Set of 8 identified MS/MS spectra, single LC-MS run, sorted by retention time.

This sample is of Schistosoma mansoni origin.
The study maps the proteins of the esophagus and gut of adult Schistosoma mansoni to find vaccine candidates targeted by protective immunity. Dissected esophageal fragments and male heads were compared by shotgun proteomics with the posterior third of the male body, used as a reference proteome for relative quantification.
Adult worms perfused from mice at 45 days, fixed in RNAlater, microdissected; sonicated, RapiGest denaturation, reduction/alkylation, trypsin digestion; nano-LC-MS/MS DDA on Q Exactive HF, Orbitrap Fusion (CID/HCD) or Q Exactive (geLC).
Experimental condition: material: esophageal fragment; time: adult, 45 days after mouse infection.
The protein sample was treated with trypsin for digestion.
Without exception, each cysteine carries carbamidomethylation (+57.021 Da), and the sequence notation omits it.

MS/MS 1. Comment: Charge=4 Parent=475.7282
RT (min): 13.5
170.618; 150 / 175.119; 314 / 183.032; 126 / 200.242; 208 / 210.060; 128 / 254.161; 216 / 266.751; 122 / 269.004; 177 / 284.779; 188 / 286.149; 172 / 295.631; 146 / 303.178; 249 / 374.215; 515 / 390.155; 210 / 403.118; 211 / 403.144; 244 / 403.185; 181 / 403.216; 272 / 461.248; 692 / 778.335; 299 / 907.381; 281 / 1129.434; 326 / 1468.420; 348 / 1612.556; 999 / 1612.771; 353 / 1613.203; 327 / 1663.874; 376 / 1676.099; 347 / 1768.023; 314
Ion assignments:
175.119 y(1)
303.178 y(2)
374.215 y(3)
461.248 y(4)
778.335 y(7)
907.381 y(8)
286.149 y(2)-NH3
Candidate peptides:
#1 APRPQSNNKEDDSSAQR [highly likely]
Calculated mass: 1898.8831 Da | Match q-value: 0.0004

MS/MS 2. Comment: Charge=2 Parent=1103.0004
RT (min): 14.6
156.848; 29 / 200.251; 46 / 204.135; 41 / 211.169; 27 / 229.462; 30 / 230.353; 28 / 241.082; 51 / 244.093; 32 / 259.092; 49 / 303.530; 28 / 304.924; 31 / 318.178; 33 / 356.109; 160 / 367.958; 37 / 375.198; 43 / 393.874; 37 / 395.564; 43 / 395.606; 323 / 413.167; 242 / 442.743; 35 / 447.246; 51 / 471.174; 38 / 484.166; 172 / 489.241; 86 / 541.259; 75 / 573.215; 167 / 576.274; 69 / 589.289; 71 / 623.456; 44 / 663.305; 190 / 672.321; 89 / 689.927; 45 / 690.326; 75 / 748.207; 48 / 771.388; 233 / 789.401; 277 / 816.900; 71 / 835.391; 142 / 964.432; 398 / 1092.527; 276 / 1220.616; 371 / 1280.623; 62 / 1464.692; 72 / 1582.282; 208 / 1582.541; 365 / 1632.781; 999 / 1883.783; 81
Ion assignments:
204.135 y(2)
318.178 y(4)
375.198 y(5)
489.241 y(7)
576.274 y(8)
663.305 y(9)
835.391 y(11)
964.432 y(12)
1092.527 y(13)
1220.616 y(14)
1464.692 y(16)
1632.781 y(18)
816.900 y(18)++
259.092 b(2)
573.215 b(6)
241.082 b(2)-H2O
356.109 b(3)-H2O
484.166 b(5)-H2O
244.093 internal DAG
413.167 internal PAED
541.259 internal PAEDK
Candidate peptides:
#1 EEDAGAPAEDKKETASSGGGGGGK [almost certain]
Calculated mass: 2203.9829 Da | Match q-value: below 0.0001

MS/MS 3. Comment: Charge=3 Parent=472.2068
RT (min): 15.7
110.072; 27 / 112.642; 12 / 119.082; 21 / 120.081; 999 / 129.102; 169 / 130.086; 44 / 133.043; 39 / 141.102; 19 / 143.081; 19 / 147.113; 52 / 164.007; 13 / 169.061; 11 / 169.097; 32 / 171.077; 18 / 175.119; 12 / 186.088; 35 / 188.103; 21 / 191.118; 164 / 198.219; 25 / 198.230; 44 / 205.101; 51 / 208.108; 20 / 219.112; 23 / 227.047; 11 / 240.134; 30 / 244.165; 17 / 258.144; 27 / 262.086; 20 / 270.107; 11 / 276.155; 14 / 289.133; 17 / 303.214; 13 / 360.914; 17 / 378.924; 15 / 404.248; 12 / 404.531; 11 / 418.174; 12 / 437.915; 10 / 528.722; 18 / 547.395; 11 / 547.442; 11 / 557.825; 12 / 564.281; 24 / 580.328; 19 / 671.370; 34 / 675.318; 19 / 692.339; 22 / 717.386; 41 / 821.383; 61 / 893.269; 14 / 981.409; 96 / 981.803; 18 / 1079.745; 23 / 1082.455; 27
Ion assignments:
147.113 y(1)
276.155 y(2)
404.248 y(3)
564.281 y(4)
692.339 y(5)
821.383 y(6)
981.409 y(7)
1082.455 y(8)
219.112 b(2)
129.102 y(1)-H2O
130.086 y(1)-NH3
258.144 y(2)-H2O
675.318 y(5)-NH3
191.118 a(2)
186.088 internal AN
262.086 internal TC
289.133 internal CK
418.174 internal CKE
120.081 immonium F
133.043 immonium C(cam)
Candidate peptides:
#1 FANTCEQCKEK [almost certain]
Calculated mass: 1413.6017 Da | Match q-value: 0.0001

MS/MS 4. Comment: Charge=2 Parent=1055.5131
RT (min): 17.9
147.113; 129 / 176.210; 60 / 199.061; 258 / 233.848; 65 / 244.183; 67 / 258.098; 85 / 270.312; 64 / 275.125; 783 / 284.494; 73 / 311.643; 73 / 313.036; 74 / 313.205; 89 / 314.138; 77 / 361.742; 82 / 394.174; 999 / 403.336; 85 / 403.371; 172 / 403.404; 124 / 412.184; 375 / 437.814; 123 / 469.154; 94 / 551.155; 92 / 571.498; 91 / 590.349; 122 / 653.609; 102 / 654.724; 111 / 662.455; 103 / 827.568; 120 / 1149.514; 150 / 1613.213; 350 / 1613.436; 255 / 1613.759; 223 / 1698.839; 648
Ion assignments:
147.113 y(1)
590.349 y(5)
1698.839 y(14)
275.125 b(2)
412.184 b(3)
394.174 b(3)-H2O
Candidate peptides:
#1 HHHPQQQQQDQQQTTIK [highly likely]
Calculated mass: 2109.0100 Da | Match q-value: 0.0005

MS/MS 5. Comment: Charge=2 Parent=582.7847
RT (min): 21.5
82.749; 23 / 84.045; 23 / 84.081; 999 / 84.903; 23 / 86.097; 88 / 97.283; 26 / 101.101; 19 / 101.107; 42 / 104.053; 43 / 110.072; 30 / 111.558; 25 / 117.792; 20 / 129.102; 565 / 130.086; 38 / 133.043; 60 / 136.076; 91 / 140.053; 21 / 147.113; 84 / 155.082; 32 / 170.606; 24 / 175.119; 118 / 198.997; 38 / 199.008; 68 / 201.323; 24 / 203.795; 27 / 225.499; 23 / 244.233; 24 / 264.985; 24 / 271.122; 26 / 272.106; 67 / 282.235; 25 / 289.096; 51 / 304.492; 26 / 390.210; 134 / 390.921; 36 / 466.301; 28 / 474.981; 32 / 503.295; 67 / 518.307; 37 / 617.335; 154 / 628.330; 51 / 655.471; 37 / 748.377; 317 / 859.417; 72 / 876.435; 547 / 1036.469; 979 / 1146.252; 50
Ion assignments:
175.119 y(1)
390.210 y(4)
503.295 y(5)
617.335 y(6)
748.377 y(7)
876.435 y(8)
1036.469 y(9)
859.417 y(8)-NH3
271.122 b(2)-H2O
272.106 b(2)-NH3
101.107 a(1)
289.096 internal CQ
84.045 immonium Q-NH3
84.081 immonium K-NH3
86.097 immonium L/I
104.053 immonium M
133.043 immonium C(cam)
Candidate peptides:
#1 KCQMNLGTGR [almost certain]
Calculated mass: 1163.5539 Da | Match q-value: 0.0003

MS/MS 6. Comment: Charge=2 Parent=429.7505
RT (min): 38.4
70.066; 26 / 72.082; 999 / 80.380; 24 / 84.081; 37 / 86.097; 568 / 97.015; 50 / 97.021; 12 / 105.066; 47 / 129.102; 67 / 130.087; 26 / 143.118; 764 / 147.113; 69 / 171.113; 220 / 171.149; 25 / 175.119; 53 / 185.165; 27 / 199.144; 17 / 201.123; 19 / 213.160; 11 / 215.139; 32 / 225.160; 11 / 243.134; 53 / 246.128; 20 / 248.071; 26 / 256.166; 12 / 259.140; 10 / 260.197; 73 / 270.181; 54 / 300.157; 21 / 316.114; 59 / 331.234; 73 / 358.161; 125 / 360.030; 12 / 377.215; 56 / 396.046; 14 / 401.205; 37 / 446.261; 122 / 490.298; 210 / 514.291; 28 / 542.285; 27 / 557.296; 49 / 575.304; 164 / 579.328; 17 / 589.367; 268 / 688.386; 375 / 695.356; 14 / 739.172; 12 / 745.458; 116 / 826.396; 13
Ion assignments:
147.113 y(1)
260.197 y(2)
331.234 y(3)
446.261 y(4)
575.304 y(5)
688.386 y(6)
171.113 b(2)
129.102 y(1)-H2O
130.087 y(1)-NH3
557.296 y(5)-H2O
143.118 a(2)
185.165 internal VL-CO
213.160 internal VL
215.139 internal LE-CO
243.134 internal LE
300.157 internal DAL
316.114 internal EDA
358.161 internal LED
72.082 immonium V
84.081 immonium K-NH3
86.097 immonium L/I
Candidate peptides:
#1 AVLEDALK [almost certain]
Calculated mass: 857.4858 Da | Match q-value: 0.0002

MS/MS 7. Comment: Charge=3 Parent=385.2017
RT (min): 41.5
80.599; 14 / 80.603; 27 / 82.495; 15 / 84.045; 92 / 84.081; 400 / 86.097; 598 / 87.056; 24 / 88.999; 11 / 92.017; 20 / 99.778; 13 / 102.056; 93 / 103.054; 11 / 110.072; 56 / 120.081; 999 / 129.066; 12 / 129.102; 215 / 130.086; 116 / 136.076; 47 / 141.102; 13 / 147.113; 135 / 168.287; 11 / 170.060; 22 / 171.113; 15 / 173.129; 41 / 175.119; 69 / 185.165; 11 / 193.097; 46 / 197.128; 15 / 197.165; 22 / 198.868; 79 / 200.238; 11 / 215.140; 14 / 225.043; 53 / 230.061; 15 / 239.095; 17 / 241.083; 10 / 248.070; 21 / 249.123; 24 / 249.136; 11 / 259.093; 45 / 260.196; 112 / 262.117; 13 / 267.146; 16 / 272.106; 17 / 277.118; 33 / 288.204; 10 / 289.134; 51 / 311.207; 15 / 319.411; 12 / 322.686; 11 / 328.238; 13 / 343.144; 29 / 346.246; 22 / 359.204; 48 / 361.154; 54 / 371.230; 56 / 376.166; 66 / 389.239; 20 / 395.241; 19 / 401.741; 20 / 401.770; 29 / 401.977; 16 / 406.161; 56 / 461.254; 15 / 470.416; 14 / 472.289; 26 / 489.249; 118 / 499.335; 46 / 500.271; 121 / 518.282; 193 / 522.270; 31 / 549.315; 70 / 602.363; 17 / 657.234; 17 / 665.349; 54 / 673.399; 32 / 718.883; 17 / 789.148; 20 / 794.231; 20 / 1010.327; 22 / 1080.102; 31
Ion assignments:
147.113 y(1)
260.196 y(2)
389.239 y(3)
518.282 y(4)
665.349 y(5)
289.134 b(2)
376.166 b(3)
489.249 b(4)
129.102 y(1)-H2O
130.086 y(1)-NH3
371.230 y(3)-H2O
500.271 y(4)-H2O
272.106 b(2)-NH3
461.254 a(4)
230.061 internal CS-H2O
241.083 internal EE-H2O
248.070 internal CS
249.123 internal FE-CO
259.093 internal EE
277.118 internal FE
343.144 internal CSL-H2O
361.154 internal CSL
406.161 internal FEE
84.045 immonium E-H2O
84.081 immonium K-NH3
86.097 immonium L/I
102.056 immonium E
120.081 immonium F
Candidate peptides:
#1 KCSLFEELK [almost certain]
Calculated mass: 1152.5849 Da | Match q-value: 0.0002

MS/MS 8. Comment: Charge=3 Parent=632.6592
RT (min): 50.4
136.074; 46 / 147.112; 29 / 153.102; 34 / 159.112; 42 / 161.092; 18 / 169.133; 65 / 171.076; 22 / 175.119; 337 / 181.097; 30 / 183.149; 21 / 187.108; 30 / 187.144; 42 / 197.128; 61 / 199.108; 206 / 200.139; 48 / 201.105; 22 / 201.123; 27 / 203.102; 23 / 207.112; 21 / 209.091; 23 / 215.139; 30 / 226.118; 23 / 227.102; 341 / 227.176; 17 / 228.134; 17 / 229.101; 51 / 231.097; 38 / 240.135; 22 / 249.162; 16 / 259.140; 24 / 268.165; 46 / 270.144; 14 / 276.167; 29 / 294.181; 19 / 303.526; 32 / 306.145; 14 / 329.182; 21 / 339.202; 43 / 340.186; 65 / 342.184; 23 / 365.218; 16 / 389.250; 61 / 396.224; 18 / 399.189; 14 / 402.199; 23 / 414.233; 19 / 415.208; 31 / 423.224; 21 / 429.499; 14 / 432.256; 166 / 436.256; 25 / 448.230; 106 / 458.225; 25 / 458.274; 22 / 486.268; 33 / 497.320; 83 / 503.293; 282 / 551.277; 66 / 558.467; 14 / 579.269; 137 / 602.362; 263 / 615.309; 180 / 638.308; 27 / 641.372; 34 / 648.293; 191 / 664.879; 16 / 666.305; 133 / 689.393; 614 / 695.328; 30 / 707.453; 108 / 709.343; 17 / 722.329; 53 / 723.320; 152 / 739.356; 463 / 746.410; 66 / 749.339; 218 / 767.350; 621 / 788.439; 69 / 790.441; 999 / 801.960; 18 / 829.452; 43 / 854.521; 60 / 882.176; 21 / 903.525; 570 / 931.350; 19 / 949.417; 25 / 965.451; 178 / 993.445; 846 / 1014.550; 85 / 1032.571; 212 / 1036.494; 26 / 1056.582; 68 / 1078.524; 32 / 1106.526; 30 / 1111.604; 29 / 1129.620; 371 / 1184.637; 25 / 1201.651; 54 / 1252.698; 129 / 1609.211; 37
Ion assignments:
175.119 y(1)
276.167 y(2)
389.250 y(3)
503.293 y(4)
602.362 y(5)
689.393 y(6)
790.441 y(7)
903.525 y(8)
1032.571 y(9)
1129.620 y(10)
448.230 b(4)
579.269 b(5)
666.305 b(6)
767.350 b(7)
993.445 b(9)
1106.526 b(10)
259.140 y(2)-NH3
486.268 y(4)-NH3
1014.550 y(9)-H2O
1111.604 y(10)-H2O
648.293 b(6)-H2O
749.339 b(7)-H2O
551.277 a(5)
638.308 a(6)
739.356 a(7)
965.451 a(9)
159.112 internal SV-CO
181.097 internal TP-H2O
187.108 internal SV
187.144 internal LT-CO
197.128 internal LT-H2O
199.108 internal TP
200.139 internal NL-CO
209.091 internal PE-H2O
215.139 internal LT
227.102 internal PE
228.134 internal NL
329.182 internal NLT
340.186 internal PEL
402.199 internal TSVN
414.233 internal SVNL
Candidate peptides:
#1 RSFGMSTPELTSVNLTR [almost certain]
Calculated mass: 1894.9571 Da | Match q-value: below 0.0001